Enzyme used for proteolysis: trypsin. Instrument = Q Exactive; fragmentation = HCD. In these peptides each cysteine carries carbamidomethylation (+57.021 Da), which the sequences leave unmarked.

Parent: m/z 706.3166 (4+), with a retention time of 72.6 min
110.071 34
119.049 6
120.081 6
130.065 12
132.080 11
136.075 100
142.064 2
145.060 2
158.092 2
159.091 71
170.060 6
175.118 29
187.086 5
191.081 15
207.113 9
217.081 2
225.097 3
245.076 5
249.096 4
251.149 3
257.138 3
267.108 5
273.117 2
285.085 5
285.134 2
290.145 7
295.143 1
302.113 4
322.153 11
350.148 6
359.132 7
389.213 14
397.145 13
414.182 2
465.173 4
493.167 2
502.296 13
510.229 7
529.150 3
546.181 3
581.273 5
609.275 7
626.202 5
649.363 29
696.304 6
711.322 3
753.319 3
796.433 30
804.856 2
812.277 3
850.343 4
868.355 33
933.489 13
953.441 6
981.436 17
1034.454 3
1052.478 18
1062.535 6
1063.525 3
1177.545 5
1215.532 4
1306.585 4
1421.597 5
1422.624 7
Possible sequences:
  DGWLHSGDIAYWDEDEHFFIVDR (50%)
  DGWLHSGDLAYWDEDEHFFIVDR (50%)
The I/L forms fit the peaks equally well.
Precursor neutral mass: 2821.237 Da
Interpreted peaks under the best match:
136.075: imm. Y
159.091: imm. W
110.071: imm. H
868.355: b8
796.433: y6
175.118: y1
649.363: y5
1052.478: b10
981.436: b9
389.213: y3
502.296: y4
933.489: y7
397.145: internal HSGD
322.153: internal YW-CO
290.145: y2
609.275: b5
359.132: b3
696.304: b6
953.441: a9
350.148: internal YW
1062.535: y8
120.081: imm. F
1177.545: y9
245.076: internal DE
267.108: internal EH
302.113: internal WD
850.343: b8-H2O
1306.585: y10
1215.532: b11
249.096: internal EH-H2O
465.173: internal YWD
251.149: internal LH
1034.454: b10-H2O
753.319: b7
225.097: internal HS
546.181: internal WDED
257.138: internal HF-CO
711.322: y11²⁺
273.117: y2-NH3
158.092: y1-NH3
145.060: a2
217.081: internal DE-CO
285.134: internal HF
295.143: internal FF